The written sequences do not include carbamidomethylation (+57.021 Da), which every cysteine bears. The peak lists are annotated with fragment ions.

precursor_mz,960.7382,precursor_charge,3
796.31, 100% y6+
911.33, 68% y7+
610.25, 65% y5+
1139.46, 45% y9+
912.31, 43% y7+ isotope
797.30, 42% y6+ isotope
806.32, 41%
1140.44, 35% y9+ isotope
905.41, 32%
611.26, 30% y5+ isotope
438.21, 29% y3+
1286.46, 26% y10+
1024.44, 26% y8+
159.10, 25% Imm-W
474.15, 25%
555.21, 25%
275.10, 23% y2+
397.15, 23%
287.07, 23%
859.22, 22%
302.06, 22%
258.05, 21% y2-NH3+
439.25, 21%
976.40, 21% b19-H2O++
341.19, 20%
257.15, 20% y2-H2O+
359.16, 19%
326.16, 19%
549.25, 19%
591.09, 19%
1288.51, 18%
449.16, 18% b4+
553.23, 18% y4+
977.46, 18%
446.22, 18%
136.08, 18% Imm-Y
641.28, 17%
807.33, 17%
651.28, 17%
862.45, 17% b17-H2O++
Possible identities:
* GM(+15.99)EDGIDEGMSAVTGQFDIDWGDYQK	likely, 70%
* GMEDGIDEGM(+15.99)SAVTGQFDIDWGDYQK	unlikely, 20%
Protein match: Ferredoxin--NADP reductase (Tery_3658, Q10YF4) | Location: 367-392 | Protein's organism: Trichodesmium erythraeum | Measured neutral mass: 2879.193 Da

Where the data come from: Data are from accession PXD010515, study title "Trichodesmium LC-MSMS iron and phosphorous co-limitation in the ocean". Sample species: Trichodesmium erythraeum IMS101. Experimental condition: strain: IMS101. enzyme=trypsin. Mass spectrometer: Orbitrap Fusion. The fragment scans are low resolution (about ±0.5 m/z).